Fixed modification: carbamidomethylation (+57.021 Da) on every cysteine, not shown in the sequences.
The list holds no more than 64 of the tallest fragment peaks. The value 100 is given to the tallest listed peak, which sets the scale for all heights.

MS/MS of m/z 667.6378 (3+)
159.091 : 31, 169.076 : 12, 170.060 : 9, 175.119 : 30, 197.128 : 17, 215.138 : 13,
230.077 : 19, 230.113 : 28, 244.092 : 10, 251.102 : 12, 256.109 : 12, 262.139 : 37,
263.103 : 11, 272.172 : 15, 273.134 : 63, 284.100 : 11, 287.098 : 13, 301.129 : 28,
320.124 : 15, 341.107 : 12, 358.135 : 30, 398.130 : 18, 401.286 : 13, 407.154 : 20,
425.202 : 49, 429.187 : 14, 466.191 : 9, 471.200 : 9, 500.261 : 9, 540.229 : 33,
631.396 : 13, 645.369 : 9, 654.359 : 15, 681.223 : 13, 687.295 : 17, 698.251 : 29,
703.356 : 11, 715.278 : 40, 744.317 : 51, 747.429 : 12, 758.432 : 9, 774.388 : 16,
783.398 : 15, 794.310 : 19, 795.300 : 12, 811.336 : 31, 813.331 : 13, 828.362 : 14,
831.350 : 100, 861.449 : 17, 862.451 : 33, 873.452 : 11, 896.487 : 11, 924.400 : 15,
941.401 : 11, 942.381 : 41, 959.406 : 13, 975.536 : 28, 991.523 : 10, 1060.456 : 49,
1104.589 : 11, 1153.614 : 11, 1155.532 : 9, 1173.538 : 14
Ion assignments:
| m/z | ion |
|---|---|
| 262.139 | y2 +DK |
| 425.202 | y3 +Y |
| 540.229 | y4 +D |
| 687.295 | y5 +F |
| 744.317 | y6 +G |
| 831.350 | y7 +S |
| 959.406 | y8 +Q |
| 1060.456 | y9 +T |
| 1173.538 | y10 +L |
| 301.129 | b2 +NW |
| 429.187 | b3 +Q |
| 715.278 | b6 +DNG |
| 828.362 | b7 +L |
| 941.401 | y8-H2O |
| 942.381 | y8-NH3 |
| 471.200 | y8-H2O^2 |
| 1155.532 | y10-H2O |
| 284.100 | b2-NH3 |
| 698.251 | b6-NH3 |
| 811.336 | b7-NH3 |
| 273.134 | a2 |
| 197.128 | internal LT-H2O |
| 215.138 | internal LT |
| 230.077 | internal DN |
| 230.113 | internal TQ |
| 244.092 | internal QD |
| 263.103 | internal FD |
| 287.098 | internal DNG |
| 320.124 | internal GFD |
| 358.135 | internal QDN |
| 407.154 | internal SGFD |
| 159.091 | immonium W |
Candidate: NWQDNGLLTQSGFDYDK
How sure: 99%
Other possibilities: none found
Modified residues: none
Formula: C88H125N23O31
Precursor mass error: +0.2 ppm
Intensity explained: 65%
Protein match: Mucin-associated surface protein (SPO1855, Q5LSB3)
Protein positions: 166-182
Organism: Ruegeria pomeroyi
Neutral mass: 1999.892 Da
Apparently also in the isolation window: KALFANMAGSLIEHEQIK [z=3] - b6 645.369, y5 654.359, y6 783.398, y7 896.487, b11 1104.589, y10 1153.614

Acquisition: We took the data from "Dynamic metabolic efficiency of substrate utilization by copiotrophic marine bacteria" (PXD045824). Species in the dataset: Alteromonas macleodii and Ruegeria pomeroyi DSS-3. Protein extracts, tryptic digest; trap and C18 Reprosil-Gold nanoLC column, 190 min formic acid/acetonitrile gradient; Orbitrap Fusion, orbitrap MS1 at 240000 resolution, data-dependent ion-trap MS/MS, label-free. The sample: strain: DSS-3; material: cells; medium: acetate. Digested with trypsin. Run on Orbitrap Fusion.